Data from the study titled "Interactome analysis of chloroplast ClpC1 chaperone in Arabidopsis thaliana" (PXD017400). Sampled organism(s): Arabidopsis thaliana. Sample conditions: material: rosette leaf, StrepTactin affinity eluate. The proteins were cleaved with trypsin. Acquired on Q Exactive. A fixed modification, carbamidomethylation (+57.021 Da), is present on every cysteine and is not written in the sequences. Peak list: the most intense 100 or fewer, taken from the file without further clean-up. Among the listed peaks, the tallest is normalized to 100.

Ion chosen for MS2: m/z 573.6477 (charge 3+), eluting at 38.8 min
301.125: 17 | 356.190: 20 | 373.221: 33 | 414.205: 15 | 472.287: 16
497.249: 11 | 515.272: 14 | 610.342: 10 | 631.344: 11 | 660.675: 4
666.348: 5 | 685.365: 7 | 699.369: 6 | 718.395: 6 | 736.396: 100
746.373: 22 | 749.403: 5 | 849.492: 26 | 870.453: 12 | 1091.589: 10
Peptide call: NWITINQLYTVPTR (90%)
PTMs: none
Formula: C79H123N21O22
Calculated monoisotopic mass: 1717.9152 Da
Error: +3.6 ppm
Explained intensity: 78%
Cleavages seen: 7 of 13
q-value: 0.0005
Observed mass: 1717.921 Da
Order taken from the database: N1-W2, I3-T4, N6-Q7, Y9-T10, P12-R14
Ion assignments: 301.125 (b2), 356.190 (y3-NH3), 373.221 (y3), 472.287 (y4), 497.249 (b4-H2O), 515.272 (b4), 610.342 (b5-H2O), 718.395 (y6-H2O), 736.396 (y6), 849.492 (y7), 870.453 (b7), 1091.589 (y9)